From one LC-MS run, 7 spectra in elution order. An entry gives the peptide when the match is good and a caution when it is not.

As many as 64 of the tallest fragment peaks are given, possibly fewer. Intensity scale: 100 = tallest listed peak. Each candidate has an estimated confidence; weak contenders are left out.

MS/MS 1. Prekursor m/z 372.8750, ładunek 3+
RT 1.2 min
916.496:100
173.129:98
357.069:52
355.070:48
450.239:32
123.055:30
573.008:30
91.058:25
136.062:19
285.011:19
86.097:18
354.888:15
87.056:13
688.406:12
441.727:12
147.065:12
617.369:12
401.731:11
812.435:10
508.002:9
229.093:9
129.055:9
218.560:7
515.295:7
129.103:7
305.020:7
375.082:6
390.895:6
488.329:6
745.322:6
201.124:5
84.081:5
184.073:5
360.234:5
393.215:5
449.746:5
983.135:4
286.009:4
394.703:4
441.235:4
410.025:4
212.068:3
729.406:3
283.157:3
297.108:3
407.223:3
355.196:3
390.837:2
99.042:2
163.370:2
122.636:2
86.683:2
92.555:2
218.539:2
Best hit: SINNAEKRGK (firm, 99%)
PTMs: none
Error: -1.4 ppm
Cleavages seen: 7 of 9
From protein: Small ribosomal subunit protein uS8 (RPS15A, P62244)
Ion assignments: 84.081 = immonium K-17, 86.097 = immonium L/I, 87.056 = immonium N, 129.103 = y1-18, 173.129 = a2, 201.124 = b2, 229.093 = int(NN), 360.234 = y3, 393.215 = y7-17^2, 401.731 = y7^2, 449.746 = y8-18^2, 450.239 = y8-17^2, 488.329 = y4, 515.295 = y9^2, 617.369 = y5, 688.406 = y6, 916.496 = y8

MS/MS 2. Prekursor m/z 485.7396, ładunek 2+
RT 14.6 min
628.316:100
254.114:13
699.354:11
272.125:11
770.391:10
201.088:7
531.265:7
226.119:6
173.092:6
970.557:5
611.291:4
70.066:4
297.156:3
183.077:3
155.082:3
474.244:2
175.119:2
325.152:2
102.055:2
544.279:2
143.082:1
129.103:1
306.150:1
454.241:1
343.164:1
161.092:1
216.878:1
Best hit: EAAAPGNGQR (firm, 99%)
PTMs: none
Error: +1.9 ppm
Cleavages seen: 6 of 9
From protein: B-cell CLL/lymphoma 9-like protein (BCL9L, Q86UU0)
Ion assignments: 70.066 = immonium P, 102.055 = a1, 143.082 = int(AA), 155.082 = int(PG), 173.092 = a2, 175.119 = y1, 183.077 = b2-18, 201.088 = b2, 226.119 = int(APG), 254.114 = b3-18, 272.125 = b3, 297.156 = int(AAPG), 306.150 = y6-17^2, 325.152 = b4-18, 343.164 = b4, 474.244 = y4, 531.265 = y5, 611.291 = y6-17, 628.316 = y6, 699.354 = y7, 770.391 = y8

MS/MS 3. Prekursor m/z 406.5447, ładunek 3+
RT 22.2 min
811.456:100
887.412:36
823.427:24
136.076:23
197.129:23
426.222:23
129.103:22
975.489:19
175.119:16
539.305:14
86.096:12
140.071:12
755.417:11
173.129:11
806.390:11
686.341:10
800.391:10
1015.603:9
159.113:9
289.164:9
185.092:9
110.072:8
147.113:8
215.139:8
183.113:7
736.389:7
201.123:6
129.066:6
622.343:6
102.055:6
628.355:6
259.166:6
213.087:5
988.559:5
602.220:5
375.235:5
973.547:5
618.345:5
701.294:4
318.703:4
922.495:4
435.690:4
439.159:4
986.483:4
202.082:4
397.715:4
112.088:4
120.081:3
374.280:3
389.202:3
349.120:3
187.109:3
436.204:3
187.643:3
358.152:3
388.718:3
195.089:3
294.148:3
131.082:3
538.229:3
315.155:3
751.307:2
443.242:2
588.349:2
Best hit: EIYGHEDVKK (good, 95%)
PTMs: none
Error: +2.8 ppm
Cleavages seen: 5 of 9
From protein: DNA replication licensing factor MCM7 (MCM7, P33993)
Ion assignments: 86.096 = immonium L/I, 102.055 = a1, 110.072 = immonium H, 129.103 = y1-18, 136.076 = immonium Y, 147.113 = y1, 187.643 = y3^2, 215.139 = a2, 374.280 = y3, 397.715 = y7-18^2, 618.345 = y5, 755.417 = y6, 975.489 = y8
Another precursor seems to contribute: ETVSNM[Oxidation]IHNR/3 at m/z 406.20, with 175.119 = y1, 289.164 = y2, 426.222 = y3, 539.305 = y4, 686.341 = y5, 800.391 = y6, 887.412 = y7, 986.483 = y8

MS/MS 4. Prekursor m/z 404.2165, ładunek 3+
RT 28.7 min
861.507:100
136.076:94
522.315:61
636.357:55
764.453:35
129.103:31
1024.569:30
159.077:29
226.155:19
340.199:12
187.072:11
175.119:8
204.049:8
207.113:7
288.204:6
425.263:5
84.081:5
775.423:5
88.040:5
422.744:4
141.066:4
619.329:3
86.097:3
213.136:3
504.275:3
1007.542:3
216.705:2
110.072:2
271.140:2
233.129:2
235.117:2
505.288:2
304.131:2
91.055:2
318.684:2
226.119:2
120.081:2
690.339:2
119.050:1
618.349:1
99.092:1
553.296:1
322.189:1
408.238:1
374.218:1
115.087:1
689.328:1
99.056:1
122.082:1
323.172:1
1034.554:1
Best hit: DAYPKNPHLR (firm, 99%)
PTMs: none
Error: +1.8 ppm
Cleavages seen: 8 of 9
From protein: Synaptosomal-associated protein 29 (SNAP29, O95721)
Ion assignments: 84.081 = immonium K-17, 86.097 = immonium L/I, 88.040 = a1, 110.072 = immonium H, 136.076 = immonium Y, 159.077 = a2, 175.119 = y1, 187.072 = b2, 213.136 = y3^2, 226.155 = int(PK), 235.117 = int(PH), 288.204 = y2, 318.684 = y5^2, 340.199 = int(PKN), 374.218 = y6-17^2, 408.238 = y3-17, 422.744 = y7-17^2, 425.263 = y3, 504.275 = y8-17^2, 505.288 = y4-17, 522.315 = y4, 619.329 = y5-17, 636.357 = y5, 689.328 = b6, 764.453 = y6, 861.507 = y7, 1007.542 = y8-17, 1024.569 = y8

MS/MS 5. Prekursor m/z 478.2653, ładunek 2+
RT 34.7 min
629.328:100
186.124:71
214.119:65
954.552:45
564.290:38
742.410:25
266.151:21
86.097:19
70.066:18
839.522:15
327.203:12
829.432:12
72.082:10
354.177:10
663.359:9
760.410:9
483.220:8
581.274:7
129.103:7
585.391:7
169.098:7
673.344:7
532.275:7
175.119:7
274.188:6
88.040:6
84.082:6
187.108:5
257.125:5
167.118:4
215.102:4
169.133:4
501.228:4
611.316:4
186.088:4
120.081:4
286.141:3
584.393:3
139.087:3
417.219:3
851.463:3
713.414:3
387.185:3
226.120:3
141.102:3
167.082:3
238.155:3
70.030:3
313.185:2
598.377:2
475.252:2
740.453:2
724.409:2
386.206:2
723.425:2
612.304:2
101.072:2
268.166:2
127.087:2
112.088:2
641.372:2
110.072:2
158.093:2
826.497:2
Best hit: NVIPGAQEK (firm, 99%)
PTMs: none
Error: +2.7 ppm
Cleavages seen: 4 of 8
From protein: Protein NPAT (NPAT, Q14207)
Ion assignments: 70.066 = immonium P, 72.082 = immonium V, 84.082 = immonium K-17, 86.097 = immonium L/I, 101.072 = immonium Q, 129.103 = y1-18, 186.124 = a2, 214.119 = b2, 226.120 = int(PGA), 257.125 = int(GAQ), 268.166 = int(IPG), 327.203 = b3, 354.177 = int(PGAQ), 386.206 = y3-18, 387.185 = y3-17, 475.252 = y4, 483.220 = int(PGAQE), 532.275 = y5, 611.316 = y6-18, 612.304 = y6-17, 629.328 = y6, 742.410 = y7

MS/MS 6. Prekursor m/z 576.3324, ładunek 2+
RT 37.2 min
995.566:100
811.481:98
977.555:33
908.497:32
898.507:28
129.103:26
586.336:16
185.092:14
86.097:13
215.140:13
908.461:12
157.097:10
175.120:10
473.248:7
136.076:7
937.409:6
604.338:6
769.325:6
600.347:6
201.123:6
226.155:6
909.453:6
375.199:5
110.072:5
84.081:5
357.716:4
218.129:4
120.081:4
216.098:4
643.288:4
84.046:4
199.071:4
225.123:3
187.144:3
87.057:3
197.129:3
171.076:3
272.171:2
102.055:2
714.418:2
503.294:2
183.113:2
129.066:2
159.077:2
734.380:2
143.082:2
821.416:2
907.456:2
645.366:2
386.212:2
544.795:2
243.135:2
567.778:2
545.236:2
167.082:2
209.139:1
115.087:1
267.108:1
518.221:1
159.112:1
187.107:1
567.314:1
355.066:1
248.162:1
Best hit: VGPSKPVSQPR (tentative, 40%); alternatively VGPSPKVSQPR (speculative, 25%)
The order of two neighbouring residues is in doubt.
Ion assignments (best match): 84.046 = immonium Q-17, 84.081 = immonium K-17, 129.103 = a2, 157.097 = b2, 159.112 = int(VS-28), 167.082 = int(PS-18), 175.120 = y1, 185.092 = int(PS), 187.107 = int(VS), 197.129 = int(PV), 216.098 = int(SQ), 226.155 = a3, 272.171 = y2, 567.314 = precursor-18^2, 586.336 = y5, 811.481 = y7, 898.507 = y8, 977.555 = b10, 995.566 = y9

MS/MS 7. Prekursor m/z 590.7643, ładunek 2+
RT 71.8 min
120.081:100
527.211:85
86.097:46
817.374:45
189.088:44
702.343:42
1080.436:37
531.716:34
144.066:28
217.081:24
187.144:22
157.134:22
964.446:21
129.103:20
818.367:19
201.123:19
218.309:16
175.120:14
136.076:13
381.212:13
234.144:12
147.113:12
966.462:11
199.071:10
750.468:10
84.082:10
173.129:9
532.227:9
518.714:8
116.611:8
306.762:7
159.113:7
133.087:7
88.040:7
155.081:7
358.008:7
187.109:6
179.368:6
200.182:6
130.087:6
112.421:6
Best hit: DTFDSSFFSK (firm, 99%)
PTMs: none
Error: +4.8 ppm
Cleavages seen: 6 of 9
From protein: Inactive rhomboid protein 2 (RHBDF2, Q6PJF5)
Ion assignments: 84.082 = immonium K-17, 88.040 = a1, 120.081 = immonium F, 129.103 = y1-18, 130.087 = y1-17, 147.113 = y1, 189.088 = a2, 199.071 = b2-18, 217.081 = b2, 234.144 = y2, 381.212 = y3, 702.343 = y6, 817.374 = y7, 964.446 = y8

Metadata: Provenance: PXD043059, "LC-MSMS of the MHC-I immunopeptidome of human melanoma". Organism of origin: Homo sapiens. Sample conditions: extract: MHC class I immunoprecipitated peptides. Protease: none. Instrument | orbitrap.